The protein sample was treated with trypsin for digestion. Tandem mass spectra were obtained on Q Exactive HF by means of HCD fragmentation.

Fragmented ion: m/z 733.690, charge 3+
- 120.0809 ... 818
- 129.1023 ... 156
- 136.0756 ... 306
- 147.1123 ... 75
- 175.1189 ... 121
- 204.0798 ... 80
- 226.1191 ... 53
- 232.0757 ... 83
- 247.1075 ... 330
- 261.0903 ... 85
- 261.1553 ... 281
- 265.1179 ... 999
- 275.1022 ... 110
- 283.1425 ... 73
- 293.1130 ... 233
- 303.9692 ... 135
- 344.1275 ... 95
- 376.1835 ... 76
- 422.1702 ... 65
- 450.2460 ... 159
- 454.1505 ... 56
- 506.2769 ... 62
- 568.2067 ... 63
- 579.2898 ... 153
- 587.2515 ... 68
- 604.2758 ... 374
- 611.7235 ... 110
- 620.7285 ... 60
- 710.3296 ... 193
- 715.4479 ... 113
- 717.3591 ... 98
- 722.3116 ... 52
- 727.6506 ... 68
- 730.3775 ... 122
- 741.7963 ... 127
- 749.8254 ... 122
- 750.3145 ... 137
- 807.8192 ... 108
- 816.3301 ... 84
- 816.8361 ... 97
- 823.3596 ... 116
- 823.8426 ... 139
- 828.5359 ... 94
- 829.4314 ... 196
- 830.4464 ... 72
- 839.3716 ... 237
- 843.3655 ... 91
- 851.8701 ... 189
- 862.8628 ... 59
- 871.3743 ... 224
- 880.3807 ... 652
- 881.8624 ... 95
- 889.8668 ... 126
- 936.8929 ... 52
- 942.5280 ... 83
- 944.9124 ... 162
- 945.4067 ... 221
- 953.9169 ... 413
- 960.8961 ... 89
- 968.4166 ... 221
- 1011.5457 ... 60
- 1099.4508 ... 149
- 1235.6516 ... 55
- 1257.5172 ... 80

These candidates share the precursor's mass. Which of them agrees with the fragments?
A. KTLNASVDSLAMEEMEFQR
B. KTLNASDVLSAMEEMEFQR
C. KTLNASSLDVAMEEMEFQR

Answer: B (KTLNASDVLSAMEEMEFQR). Matches (b and y ions) = 8 for A, 11 for B and 7 for C.

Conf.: 99%
Peak annotations: [(120.0809, "imm F"), (175.1189, "y1"), (450.2460, "y3"), (506.2769, "b10-H2O++"), (579.2898, "y4"), (710.3296, "y5"), (730.3775, "b7"), (829.4314, "b8"), (839.3716, "y6"), (942.5280, "b9"), (968.4166, "y7"), (1011.5457, "b10-H2O"), (1099.4508, "y8"), (1257.5172, "y10")]